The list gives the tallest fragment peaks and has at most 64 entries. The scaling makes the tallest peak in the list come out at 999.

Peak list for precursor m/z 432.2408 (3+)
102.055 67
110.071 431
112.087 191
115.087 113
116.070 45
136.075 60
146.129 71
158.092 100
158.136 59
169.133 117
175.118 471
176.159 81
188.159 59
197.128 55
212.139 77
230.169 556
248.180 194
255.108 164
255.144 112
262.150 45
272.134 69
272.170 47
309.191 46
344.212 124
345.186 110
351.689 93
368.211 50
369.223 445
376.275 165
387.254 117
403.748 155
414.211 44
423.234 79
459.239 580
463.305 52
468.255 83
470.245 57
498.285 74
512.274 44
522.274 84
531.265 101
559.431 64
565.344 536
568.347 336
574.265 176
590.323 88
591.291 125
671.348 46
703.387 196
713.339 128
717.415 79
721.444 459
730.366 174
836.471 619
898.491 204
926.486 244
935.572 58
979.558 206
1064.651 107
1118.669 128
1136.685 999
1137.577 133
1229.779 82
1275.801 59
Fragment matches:
836.471: y7
459.239: b2
230.169: intact tag
565.344: y5
175.118: y1
721.444: y6
369.223: y3
926.486: b6
898.491: a6
112.087: immonium R-NH3
574.265: b3
730.366: b4
713.339: b4-NH3
344.212: b1
255.144: y2-NH3
158.092: y1-NH3
468.255: internal DRPV
272.170: y2
512.274: b7(2+)
414.211: b5(2+)
Shortlist:
* (tmt)-NDDRPVPPR (prob. 0.99)
Formula: C52[13C]4H92N17[15N]O17
Calculated mass: 1293.6992 Da
Precursor mass error: +1.0 ppm
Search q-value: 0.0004
From protein: Perl (perl, A0A0F6QLW1)
Protein positions: 913-921
Organism: Nematostella vectensis

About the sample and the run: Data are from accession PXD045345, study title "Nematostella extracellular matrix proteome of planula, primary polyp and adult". This sample is of Nematostella vectensis origin. Recorded for this sample: material: decellularized mesoglea (extracellular matrix). The protease here was trypsin. Spectra from Q Exactive.